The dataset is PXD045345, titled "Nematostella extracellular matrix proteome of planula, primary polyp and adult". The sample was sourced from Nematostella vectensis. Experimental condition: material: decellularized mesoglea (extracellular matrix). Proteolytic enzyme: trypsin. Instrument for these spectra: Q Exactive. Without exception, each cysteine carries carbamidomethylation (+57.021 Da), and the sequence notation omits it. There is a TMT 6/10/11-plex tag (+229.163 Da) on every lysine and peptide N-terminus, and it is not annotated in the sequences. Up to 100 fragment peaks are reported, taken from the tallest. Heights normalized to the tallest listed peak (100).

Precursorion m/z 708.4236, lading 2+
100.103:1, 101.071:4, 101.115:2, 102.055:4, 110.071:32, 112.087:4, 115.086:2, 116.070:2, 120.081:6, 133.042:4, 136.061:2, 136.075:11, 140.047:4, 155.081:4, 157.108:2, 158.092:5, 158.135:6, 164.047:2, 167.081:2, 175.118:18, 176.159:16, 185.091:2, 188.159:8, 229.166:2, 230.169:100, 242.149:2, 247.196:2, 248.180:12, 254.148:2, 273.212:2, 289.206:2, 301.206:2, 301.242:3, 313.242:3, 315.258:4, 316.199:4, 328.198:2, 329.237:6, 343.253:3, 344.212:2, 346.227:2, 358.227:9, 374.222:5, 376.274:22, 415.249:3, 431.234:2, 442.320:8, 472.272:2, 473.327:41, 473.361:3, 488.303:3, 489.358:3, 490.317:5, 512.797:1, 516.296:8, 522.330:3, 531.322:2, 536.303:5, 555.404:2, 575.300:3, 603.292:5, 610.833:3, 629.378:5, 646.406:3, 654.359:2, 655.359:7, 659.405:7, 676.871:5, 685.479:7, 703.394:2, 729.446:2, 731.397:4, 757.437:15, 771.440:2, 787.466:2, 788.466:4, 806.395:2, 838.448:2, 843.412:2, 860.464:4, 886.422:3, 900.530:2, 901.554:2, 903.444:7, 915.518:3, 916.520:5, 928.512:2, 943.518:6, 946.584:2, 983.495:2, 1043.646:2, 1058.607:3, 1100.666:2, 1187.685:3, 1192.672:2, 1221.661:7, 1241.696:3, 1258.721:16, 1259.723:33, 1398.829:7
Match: QGTLQWPK
Conf.: 0.99
Other candidates: none
Mods: only the fixed ones
Formula: C60[13C]8H108N14[15N]2O16
Theoretical neutral mass: 1414.8338 Da
Precursor mass error: -0.8 ppm
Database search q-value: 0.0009
Source protein: Dymeclin (NEMVEDRAFT_v1g200196, A7RPK6)
Taxon: Nematostella vectensis
Measured neutral mass: 1414.833 Da
Assigned peaks:
376.274 → y1
473.327 → y2
659.405 → y3
787.466 → y4
1058.607 → y7
358.227 → b1
415.249 → b2
516.296 → b3
629.378 → b4
757.437 → b5
943.518 → b6
488.303 → a3
729.446 → a5
915.518 → a6
101.071 → immonium Q
230.169 → tag ion